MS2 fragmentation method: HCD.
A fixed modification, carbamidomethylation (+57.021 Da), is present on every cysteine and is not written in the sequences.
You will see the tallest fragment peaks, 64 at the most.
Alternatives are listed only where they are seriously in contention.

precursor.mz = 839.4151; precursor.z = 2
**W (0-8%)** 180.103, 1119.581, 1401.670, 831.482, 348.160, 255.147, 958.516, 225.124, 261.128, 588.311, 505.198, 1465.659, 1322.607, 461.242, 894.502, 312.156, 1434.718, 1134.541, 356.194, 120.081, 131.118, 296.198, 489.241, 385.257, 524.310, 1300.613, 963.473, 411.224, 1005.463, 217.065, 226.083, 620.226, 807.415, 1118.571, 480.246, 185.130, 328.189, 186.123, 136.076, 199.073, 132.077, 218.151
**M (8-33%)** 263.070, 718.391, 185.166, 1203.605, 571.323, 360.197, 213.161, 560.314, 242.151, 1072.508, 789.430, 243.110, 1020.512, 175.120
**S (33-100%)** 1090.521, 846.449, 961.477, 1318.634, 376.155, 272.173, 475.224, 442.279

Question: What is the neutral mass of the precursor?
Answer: Result 1676.816 Da; calc: (m/z − 1.00728) × 2.

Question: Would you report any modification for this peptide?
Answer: Yes. The peptide carries the following: oxidation on M3.

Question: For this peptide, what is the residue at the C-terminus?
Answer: Arginine, i.e. R.

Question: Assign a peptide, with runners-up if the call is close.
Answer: VLM(ox)DIEDGAFEGLPR 99%

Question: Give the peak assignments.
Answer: 120.08 is Imm-F, 175.12 is y1, 185.17 is a2, 213.16 is b2, 255.15 is y2-NH3, 261.13 is int. LM(ox), 263.07 is int. M(ox)D, 272.17 is y2, 296.20 is b3-CH4SO, 348.16 is int. AFE, 360.20 is b3, 376.16 is int. LM(ox)D, 385.26 is y3, 411.22 is b4-CH4SO, 442.28 is y4, 475.22 is b4, 489.24 is int. LM(ox)DI, 505.20 is int. M(ox)DIE, 524.31 is b5-CH4SO, 560.31 is a5, 571.32 is y5, 588.31 is b5, 718.39 is y6, 789.43 is y7, 807.42 is precursor-CH4SO^2+, 846.45 is y8, 961.48 is y9, 1072.51 is y10-H2O, 1090.52 is y10, 1203.61 is y11, 1300.61 is y12-H2O, 1318.63 is y12, 1401.67 is y13-CH4SO, 1465.66 is y13